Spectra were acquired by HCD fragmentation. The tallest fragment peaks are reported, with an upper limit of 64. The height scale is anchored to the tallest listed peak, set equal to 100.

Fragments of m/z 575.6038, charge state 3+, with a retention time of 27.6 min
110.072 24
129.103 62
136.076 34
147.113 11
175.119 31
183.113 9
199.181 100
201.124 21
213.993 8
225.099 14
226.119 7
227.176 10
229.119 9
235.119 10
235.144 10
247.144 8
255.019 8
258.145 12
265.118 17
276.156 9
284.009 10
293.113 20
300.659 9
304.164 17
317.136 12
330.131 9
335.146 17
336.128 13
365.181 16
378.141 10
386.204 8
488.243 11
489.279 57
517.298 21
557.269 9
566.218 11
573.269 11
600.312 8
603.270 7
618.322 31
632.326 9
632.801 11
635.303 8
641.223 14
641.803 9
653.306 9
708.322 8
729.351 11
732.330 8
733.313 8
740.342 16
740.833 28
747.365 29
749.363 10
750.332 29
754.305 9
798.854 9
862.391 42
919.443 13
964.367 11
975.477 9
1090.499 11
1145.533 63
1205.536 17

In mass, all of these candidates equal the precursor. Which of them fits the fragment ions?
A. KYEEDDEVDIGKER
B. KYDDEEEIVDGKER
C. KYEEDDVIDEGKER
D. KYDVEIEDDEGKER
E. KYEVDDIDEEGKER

E; KYEVDDIDEEGKER. For the b and y ions, the match counts are 4 for A, 4 for B, 5 for C, 7 for D and 14 for E.

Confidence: 99%
Peaks accounted for: 489.279 (y4); 862.391 (y7); 136.076 (Imm-Y); 618.322 (y5); 175.119 (y1); 747.365 (y6); 750.332 (b6); 1205.536 (y10); 304.164 (y2); 365.181 (y6-H2O^2); 488.243 (y8^2); 729.351 (y6-H2O); 1090.499 (y9); 300.659 (y5-H2O^2); 330.131 (internal VDD); 798.854 (y13^2); 975.477 (y8); 733.313 (b6-NH3); 635.303 (b5); 600.312 (y5-H2O); 708.322 (y12-H2O^2); 603.270 (y10^2)